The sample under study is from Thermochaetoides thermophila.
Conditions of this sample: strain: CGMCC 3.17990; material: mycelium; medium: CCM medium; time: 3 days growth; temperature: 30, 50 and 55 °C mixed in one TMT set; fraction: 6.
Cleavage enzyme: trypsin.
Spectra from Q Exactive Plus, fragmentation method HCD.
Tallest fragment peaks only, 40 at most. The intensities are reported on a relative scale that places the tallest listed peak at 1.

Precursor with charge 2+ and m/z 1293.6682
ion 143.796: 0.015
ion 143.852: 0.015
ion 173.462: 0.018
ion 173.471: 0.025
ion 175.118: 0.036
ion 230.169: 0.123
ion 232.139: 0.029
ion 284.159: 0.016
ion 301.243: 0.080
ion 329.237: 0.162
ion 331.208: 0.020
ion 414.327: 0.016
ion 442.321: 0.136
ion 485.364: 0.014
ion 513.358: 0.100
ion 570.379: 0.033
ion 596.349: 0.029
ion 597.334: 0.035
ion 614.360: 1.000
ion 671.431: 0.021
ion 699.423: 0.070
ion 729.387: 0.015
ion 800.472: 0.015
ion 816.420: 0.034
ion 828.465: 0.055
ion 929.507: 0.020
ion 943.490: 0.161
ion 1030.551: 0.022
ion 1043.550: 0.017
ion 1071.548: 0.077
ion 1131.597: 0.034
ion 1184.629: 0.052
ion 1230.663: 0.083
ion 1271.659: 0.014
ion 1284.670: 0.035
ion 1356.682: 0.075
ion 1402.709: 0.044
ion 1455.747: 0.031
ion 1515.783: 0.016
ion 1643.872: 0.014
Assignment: [TMT6plex]-VLAGEEDQLGDVTTLSDPSVVGR, probability 99%
Mods: a TMT 6/10/11-plex tag on the N-terminus | Formula: C107[13C]4H185N28[15N]O41 | Theoretical neutral mass: 2585.3387 Da | Matched intensity: 96% | Bond coverage: 19 of 22 | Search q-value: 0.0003 | Source protein: Acetyl-coenzyme A synthetase (CTHT_0004420, G0RZW2) | Position in protein: 1001-1023 | Organism: Chaetomium thermophilum | Order not fixed by the main ion series: G10-D11, P18-V20
Marked peaks: 175.118 [y1+] | 232.139 [y2+] | 331.208 [y3+] | 614.360 [y6+] | 729.387 [y7+] | 816.420 [y8+] | 929.507 [y9+] | 1030.551 [y10+] | 1131.597 [y11+] | 1230.663 [y12+] | 1402.709 [y14+] | 1515.783 [y15+] | 329.237 [b1+] | 442.321 [b2+] | 513.358 [b3+] | 570.379 [b4+] | 699.423 [b5+] | 828.465 [b6+] | 943.490 [b7+] | 1071.548 [b8+] | 1184.629 [b9+] | 1356.682 [b11+] | 1455.747 [b12+] | 596.349 [y6-H2O+] | 597.334 [y6-NH3+] | 301.243 [a1+] | 414.327 [a2+] | 485.364 [a3+] | 671.431 [a5+] | 800.472 [a6+] | 1043.550 [a8+] | 1284.670 [p-H2O++] | 284.159 [int PSV] | 230.169 [intact tag]